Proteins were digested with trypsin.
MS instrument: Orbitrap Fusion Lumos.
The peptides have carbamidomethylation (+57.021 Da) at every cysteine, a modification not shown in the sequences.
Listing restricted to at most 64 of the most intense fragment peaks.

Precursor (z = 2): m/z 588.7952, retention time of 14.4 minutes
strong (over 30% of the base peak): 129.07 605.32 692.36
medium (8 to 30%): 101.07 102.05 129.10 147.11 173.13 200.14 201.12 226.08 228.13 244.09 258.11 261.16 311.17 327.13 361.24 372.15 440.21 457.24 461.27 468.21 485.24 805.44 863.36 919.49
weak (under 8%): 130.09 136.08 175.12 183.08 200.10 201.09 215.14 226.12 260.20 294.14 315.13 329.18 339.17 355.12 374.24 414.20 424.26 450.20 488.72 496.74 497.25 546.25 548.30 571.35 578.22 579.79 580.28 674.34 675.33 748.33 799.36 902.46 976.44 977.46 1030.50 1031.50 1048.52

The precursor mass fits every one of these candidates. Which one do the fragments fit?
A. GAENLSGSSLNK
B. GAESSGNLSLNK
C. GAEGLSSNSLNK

Option A, GAENLSGSSLNK. A count of matched b and y ions gives 14 for A, 8 for B and 9 for C.

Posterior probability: 0.99
Peak labels:
y(1): 147.11
y(2): 261.16
y(3): 374.24
y(4): 461.27
y(5): 548.30
y(6): 605.32
y(7): 692.36
y(8): 805.44
y(9): 919.49
y(10): 1048.52
b(2): 129.07
b(3): 258.11
b(4): 372.15
b(5): 485.24
y(1)-H2O: 129.10
y(1)-NH3: 130.09
y(7)-H2O: 674.34
y(7)-NH3: 675.33
y(9)-NH3: 902.46
y(10)-NH3: 1031.50
b(4)-NH3: 355.12
b(5)-NH3: 468.21
a(2): 101.07
a(5): 457.24
prec-H2O(2+): 579.79
prec-NH3(2+): 580.28
int. LS-CO: 173.13
int. AE-H2O: 183.08
int. NL-CO: 200.14
int. AE: 201.09
int. LS: 201.12
int. EN-H2O: 226.08
int. NL: 228.13
int. EN: 244.09
int. AEN: 315.13
imm E: 102.05